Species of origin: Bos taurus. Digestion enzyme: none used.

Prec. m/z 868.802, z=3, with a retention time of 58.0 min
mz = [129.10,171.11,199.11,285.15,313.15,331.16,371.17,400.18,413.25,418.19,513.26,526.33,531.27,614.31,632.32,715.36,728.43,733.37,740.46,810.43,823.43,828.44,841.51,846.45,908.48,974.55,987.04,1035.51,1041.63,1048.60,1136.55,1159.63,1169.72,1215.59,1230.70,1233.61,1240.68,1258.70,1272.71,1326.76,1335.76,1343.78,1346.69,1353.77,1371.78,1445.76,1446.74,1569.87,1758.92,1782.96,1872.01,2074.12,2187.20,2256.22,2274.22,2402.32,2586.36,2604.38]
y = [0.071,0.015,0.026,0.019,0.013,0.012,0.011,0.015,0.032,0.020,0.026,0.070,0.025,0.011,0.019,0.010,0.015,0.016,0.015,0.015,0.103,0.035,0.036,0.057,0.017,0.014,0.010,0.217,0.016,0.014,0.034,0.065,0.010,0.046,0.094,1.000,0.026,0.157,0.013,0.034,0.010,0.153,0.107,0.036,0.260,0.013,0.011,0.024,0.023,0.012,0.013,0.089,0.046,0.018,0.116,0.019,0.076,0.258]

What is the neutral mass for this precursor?
M = (m/z − 1.00728) × 3 = 2603.384 Da.

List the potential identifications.
* DSKSITTIKGQVIPTPDIRIDSYG, 99%

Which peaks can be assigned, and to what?
823.43	y7
1035.51	y9
1136.55	y10
1233.61	y11
1346.69	y12
1445.76	y13
1758.92	y16
1872.01	y17
987.04	y18(2+)
2074.12	y19
2187.20	y20
2274.22	y21
2402.32	y22
331.16	b3
418.19	b4
531.27	b5
632.32	b6
733.37	b7
846.45	b8
974.55	b9
1159.63	b11
1258.70	b12
1371.78	b13
1569.87	b15
1215.59	y11-H2O
2256.22	y21-H2O
313.15	b3-H2O
400.18	b4-H2O
513.26	b5-H2O
614.31	b6-H2O
715.36	b7-H2O
828.44	b8-H2O
1240.68	b12-H2O
1353.77	b13-H2O
1230.70	a12
1343.78	a13
2604.38	p
171.11	int. PT-CO
199.11	int. PT
285.15	int. GQV
413.25	int. KGQV